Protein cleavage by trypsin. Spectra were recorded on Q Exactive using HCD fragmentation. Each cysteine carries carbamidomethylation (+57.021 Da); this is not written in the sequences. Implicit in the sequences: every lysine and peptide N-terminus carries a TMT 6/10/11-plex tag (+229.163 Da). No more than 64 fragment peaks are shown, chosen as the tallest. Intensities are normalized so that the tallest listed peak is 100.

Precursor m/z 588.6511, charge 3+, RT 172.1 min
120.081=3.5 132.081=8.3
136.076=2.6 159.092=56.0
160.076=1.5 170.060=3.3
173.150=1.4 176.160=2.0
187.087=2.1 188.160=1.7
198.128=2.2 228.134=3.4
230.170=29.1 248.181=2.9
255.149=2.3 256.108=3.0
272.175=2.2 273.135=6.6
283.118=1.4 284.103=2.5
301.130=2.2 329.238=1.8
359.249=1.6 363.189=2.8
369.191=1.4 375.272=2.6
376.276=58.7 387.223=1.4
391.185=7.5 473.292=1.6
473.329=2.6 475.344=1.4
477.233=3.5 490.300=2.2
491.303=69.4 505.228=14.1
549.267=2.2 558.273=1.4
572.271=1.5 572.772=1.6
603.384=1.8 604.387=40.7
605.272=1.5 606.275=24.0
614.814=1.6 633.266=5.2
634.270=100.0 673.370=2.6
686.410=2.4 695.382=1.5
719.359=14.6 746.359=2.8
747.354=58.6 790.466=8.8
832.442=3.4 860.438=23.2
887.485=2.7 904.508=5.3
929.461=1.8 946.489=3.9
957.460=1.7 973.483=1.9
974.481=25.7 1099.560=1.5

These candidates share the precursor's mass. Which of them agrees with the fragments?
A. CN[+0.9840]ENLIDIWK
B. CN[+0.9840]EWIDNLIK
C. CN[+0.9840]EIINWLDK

C; CN[+0.9840]EIINWLDK.

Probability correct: 99%
Identified fragments: b3 634.27, y2 491.30, y1 376.28, b4 747.35, imm. W 159.09, y3 604.39, intact tag 230.17, b6 974.48, a3 606.28, b5 860.44, a4 719.36, b2 505.23, y4 790.47, int. NW-28 273.14, y5 904.51, a6 946.49, a2 477.23, int. IN 228.13, a5 832.44, y5-17 887.49, int. NW 301.13, b6-17 957.46, y2-18 473.29, y1-17 359.25, y4-17^2 387.22